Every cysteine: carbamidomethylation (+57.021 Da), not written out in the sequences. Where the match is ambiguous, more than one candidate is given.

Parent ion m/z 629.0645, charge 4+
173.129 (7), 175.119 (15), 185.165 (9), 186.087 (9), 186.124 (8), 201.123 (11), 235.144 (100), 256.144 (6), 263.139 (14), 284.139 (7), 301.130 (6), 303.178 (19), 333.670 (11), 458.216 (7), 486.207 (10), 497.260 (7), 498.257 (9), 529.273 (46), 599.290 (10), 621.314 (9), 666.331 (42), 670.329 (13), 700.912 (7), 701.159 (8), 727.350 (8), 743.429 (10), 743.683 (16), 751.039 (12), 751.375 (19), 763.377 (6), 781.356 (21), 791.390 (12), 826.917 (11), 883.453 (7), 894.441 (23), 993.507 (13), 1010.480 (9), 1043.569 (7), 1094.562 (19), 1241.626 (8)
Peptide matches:
1) YVGQYHLAGPWFTVLDHPEQR, confident, 99%
Modified residues: none
Formula: C118H165N31O31
Precursor error: +0.0 ppm
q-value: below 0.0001
Order not shown by the fragments: Y1-V2, G3-H6, G9-W11, P18-E19
Peaks accounted for:
175.119	y(1)
303.178	y(2)
529.273	y(4)
666.331	y(5)
333.670	y(5)^2+
781.356	y(6)
894.441	y(7)
993.507	y(8)
497.260	y(8)^2+
1094.562	y(9)
1241.626	y(10)
621.314	y(10)^2+
791.390	y(13)^2+
826.917	y(14)^2+
883.453	y(15)^2+
751.039	y(19)^3+
263.139	b(2)
235.144	a(2)
173.129	internal TV-28
186.087	internal GQ
201.123	internal TV
256.144	internal PW-28
284.139	internal PW
301.130	internal YH
486.207	internal GQYH
751.375	y(19)^3+ iso1

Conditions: Sample origin: Myxococcus xanthus DK 1622. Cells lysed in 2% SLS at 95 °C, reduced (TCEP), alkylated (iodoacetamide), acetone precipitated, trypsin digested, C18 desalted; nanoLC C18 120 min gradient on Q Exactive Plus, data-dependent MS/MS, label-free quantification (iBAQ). Sample details: strain: DK1622 derivative. Proteolytic enzyme: trypsin.